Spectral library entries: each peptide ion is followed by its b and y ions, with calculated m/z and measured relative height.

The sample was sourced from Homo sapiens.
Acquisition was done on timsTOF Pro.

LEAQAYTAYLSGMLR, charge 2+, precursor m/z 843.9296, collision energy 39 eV
314.171(53) [b3]
419.243(63) [y3]
442.230(79) [b4]
476.265(80) [y4]
513.267(52) [b5]
563.297(69) [y5]
676.381(42) [y6]
777.378(35) [b7]
839.444(37) [y7]
848.415(35) [b8]
910.482(100) [y8]
1011.529(81) [y9]
1174.593(20) [y10]
1245.630(71) [y11]

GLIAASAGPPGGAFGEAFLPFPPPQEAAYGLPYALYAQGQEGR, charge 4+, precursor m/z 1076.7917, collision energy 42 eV
546.263(65) [y5]
584.340(35) [b7]
674.322(65) [y6]
745.359(8) [y7]
1021.506(40) [y9]
1310.645(100) [y24 2+]
1522.765(55) [y14]

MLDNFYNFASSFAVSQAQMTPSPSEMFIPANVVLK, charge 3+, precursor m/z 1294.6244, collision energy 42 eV
572.377(34) [y5]
621.270(25) [b5]
722.897(36) [y13 2+]
740.466(100) [y7]
784.333(19) [b6]
814.939(39) [y15 2+]
853.551(72) [y8]
865.463(34) [y16 2+]
898.376(75) [b7]
930.984(35) [y17 2+]
995.013(47) [y18 2+]
1030.531(16) [y19 2+]
1045.445(21) [b8]
1094.561(35) [y20 2+]
1116.482(30) [b9]
1138.077(53) [y21 2+]
1187.611(36) [y22 2+]
1203.514(8) [b10]
1223.129(28) [y23 2+]
1383.696(23) [y26 2+]
1628.872(43) [y15]